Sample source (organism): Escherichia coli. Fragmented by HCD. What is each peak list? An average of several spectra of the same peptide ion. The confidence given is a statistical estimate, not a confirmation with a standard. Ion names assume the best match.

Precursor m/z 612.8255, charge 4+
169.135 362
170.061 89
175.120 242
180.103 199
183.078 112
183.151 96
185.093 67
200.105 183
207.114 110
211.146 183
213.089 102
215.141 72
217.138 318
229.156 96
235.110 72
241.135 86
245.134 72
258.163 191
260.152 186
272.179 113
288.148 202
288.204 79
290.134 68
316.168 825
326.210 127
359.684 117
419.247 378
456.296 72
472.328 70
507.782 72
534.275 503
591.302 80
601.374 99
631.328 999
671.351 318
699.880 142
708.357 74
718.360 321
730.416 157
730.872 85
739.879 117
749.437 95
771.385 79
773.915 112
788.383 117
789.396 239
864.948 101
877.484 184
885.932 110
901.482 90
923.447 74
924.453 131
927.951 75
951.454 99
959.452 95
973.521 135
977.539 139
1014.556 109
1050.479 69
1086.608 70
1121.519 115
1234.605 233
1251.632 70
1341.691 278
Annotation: 175.12: y1, 288.20: y2, 419.25: y3, 534.28: y4, 631.33: y5, 316.17: y5^2+, 718.36: y6, 359.68: y6^2+, 789.40: y7, 973.52: y9, 1086.61: y10, 200.11: b2, 788.38: b7, 1050.48: b9, 1121.52: b10, 1234.61: b11, 773.92: b14^2+, 771.39: y7-H2O, 183.08: b2-NH3, 185.09: int SP, 213.09: int PD, 217.14: int MI-CO, 245.13: int MI
Candidate: AQTKTEEFDAIKIALASPDMIR
Estimated confidence: near certain
Could also be: -
PTMs: none
Chemical formula: C107H178N28O35S
Intensity explained: 51%
Cleavages seen: 15 of 21